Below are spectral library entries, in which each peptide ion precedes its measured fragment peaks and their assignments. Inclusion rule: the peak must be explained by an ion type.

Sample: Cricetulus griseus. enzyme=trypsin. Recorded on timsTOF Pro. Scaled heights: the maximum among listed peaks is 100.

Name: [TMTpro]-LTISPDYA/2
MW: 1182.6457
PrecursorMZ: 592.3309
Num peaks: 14
136.077 100 imm Y
253.119 2 y2+
305.216 2 tag ion
390.302 2 a1+
418.301 15 b1+
501.333 6 b2-H2O+
519.344 37 b2+
604.430 3 a3+
614.417 7 b3-H2O+
632.428 23 b3+
691.464 4 a4+
701.451 8 b4-H2O+
719.459 14 b4+
931.542 7 b6+
Chance of being right: 0.98